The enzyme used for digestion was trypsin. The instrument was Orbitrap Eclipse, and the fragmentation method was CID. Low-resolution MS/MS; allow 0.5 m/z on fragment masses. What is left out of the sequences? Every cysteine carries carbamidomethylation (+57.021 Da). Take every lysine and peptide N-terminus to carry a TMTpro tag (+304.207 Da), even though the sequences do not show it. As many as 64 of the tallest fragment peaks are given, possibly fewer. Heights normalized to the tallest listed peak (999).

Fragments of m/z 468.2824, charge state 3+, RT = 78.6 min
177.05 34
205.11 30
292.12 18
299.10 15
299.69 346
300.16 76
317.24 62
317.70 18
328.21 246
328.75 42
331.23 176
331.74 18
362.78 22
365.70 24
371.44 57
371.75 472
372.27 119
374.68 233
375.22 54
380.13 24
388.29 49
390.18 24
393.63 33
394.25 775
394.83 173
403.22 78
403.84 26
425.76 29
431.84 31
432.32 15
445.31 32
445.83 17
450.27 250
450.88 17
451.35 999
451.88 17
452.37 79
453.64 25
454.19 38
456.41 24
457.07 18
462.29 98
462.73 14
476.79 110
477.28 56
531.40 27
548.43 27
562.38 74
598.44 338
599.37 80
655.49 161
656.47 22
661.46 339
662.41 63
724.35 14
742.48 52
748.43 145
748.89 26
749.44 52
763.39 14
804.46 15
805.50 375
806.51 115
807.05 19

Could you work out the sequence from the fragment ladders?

With a charge of 3+, the precursor at m/z 468.2824 amounts to 1401.825 Da as a neutral molecule.

y ions in order from the C-terminus, measured from water plus a proton (19.018):
y1 451.35: +432.33 = K(+304.21)
y2 598.44: +147.09 = F
y3 655.49: +57.05 = G
y4 742.48: +86.99 = S
Subtract the last y ion from the whole peptide (MH+): 660.35 = unidentified residues

Beginning at a proton (1.007), read the b ions from the N-terminus:
b2 562.38: +561.37 = a mass that would fit A + W, or C(+57.02) + P, or E + Q, or R + T, after taking off the terminal +304.21
b3 661.46: +99.08 = V
b4 748.43: +86.97 = S
b5 805.50: +57.07 = G
Beyond the last b ion, up to the whole peptide (MH+, less water): 579.32 = a mass that would fit F + K(+304.21), or K(+304.21) + M(+15.99)

Sequence with mass gaps: [gap 561.37]VSGFK.

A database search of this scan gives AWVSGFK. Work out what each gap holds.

Gap 561.37 -> [TMTpro]-AW (561.324)
Whole peptide: calculated 1401.827 Da, measured 1401.825.

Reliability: confident
Matched peaks: 451.35 is y1 | 394.25 is b5-H2O²⁺ | 371.75 is y4²⁺ | 805.50 is b5 | 299.69 is y2²⁺ | 661.46 is b3 | 598.44 is y2 | 328.21 is y3²⁺ | 374.68 is b4²⁺ | 331.23 is b3²⁺ | 655.49 is y3 | 748.43 is b4 | 806.51 is b5 M+1 | 476.79 is b6²⁺ | 462.29 is p-H2O³⁺ | 599.37 is y2 M+1 | 562.38 is b2 | 662.41 is b3 M+1 | 742.48 is y4 | 656.47 is y3 M+1